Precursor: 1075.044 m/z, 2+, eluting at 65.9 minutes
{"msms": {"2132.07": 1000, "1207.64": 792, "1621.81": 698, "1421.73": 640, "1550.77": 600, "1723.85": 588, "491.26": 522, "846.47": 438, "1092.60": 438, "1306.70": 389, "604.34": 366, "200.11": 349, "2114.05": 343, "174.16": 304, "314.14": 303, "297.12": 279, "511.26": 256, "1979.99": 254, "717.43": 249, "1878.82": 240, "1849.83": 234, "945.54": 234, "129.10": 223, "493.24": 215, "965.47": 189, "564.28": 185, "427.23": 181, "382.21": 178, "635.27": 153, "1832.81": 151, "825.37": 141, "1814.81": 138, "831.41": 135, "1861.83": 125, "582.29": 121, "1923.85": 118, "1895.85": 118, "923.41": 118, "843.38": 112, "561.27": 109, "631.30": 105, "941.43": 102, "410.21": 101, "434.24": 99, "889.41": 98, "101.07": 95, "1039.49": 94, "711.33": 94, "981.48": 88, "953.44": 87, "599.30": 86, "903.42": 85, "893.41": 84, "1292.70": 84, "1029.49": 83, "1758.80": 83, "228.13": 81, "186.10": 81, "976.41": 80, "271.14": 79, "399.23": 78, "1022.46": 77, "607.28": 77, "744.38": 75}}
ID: QANLTAEDVDFVEIIGGTTR (confident, 99%)
Bonds covered: 14 of 19
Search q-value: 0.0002
Residues whose order the peaks leave open: Q1-N3, G17-R20
Ion assignments: {"434.24": "y4", "491.26": "y5", "604.34": "y6", "717.43": "y7", "846.47": "y8", "945.54": "y9", "1092.60": "y10", "1207.64": "y11", "1306.70": "y12", "1421.73": "y13", "1550.77": "y14", "1621.81": "y15", "314.14": "b3", "427.23": "b4", "843.38": "b8", "297.12": "b3-NH3", "410.21": "b4-NH3", "511.26": "b5-NH3", "582.29": "b6-NH3", "711.33": "b7-NH3", "825.37": "b8-H2O", "101.07": "a1", "228.13": "int NL"}

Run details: Digest: trypsin.